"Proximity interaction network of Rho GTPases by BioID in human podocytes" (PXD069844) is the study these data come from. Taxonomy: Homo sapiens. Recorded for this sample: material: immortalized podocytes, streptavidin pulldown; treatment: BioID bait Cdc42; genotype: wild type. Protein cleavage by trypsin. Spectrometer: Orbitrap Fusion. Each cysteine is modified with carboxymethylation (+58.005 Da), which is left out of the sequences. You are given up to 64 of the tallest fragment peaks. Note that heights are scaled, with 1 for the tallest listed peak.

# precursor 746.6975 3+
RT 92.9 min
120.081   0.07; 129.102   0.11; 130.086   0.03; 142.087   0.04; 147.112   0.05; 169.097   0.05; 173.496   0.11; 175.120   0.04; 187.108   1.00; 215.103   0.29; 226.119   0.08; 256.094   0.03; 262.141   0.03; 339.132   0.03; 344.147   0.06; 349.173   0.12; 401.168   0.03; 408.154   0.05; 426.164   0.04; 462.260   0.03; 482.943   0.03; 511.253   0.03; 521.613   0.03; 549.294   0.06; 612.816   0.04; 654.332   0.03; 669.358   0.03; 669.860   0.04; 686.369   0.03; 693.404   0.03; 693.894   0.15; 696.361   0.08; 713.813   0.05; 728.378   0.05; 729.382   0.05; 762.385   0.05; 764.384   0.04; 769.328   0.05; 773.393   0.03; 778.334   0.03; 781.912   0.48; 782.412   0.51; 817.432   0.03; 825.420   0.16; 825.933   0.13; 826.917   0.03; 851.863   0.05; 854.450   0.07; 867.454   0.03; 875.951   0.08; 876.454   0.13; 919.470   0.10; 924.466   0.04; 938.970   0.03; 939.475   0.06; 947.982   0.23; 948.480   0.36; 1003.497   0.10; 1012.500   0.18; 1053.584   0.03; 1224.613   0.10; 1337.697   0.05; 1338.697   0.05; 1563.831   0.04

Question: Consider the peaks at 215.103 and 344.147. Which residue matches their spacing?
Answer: Between the peaks lies a gap of 129.044, matching glutamate (E), for which the residue mass is 129.043.

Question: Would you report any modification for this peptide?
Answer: None.

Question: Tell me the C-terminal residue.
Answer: Lysine [K].

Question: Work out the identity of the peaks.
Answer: 120.081 = immonium F | 129.102 = y(1)-H2O | 130.086 = y(1)-NH3 | 147.112 = y(1) | 187.108 = a(2) | 215.103 = b(2) | 226.119 = internal-PQ | 262.141 = y(2) | 344.147 = b(3) | 349.173 = y(3) | 401.168 = b(4) | 462.260 = y(4) | 511.253 = internal-PQIGD | 549.294 = y(5) | 612.816 = y(11)(2+) | 669.358 = y(12)(2+) | 669.860 = y(12)(2+)+i | 696.361 = y(6) | 773.393 = y(14)-NH3(2+) | 781.912 = y(14)(2+) | 782.412 = y(14)(2+)+i | 825.420 = y(15)(2+) | 867.454 = y(16)-NH3(2+) | 875.951 = y(16)(2+) | 876.454 = y(16)(2+)+i | 919.470 = y(17)(2+) | 924.466 = y(8) | 938.970 = y(18)-H2O(2+) | 939.475 = y(18)-NH3(2+) | 947.982 = y(18)(2+) | 948.480 = y(18)(2+)+i | 1003.497 = y(19)-H2O(2+) | 1012.500 = y(19)(2+) | 1224.613 = y(11) | 1337.697 = y(12) | 1338.697 = y(12)+i

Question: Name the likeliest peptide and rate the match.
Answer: DVEGSTSPQIGDKVEFSISDK
Estimated probability: 99%

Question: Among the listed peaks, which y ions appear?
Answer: y1, y2, y3, y4, y5, y6, y8, y11, y12, y14, y15, y16, y17, y18 and y19.

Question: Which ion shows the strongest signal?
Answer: It is a(2) at m/z 187.108: the first 2 residues (DV), charge 1+, minus CO.

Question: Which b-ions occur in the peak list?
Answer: b2, b3 and b4.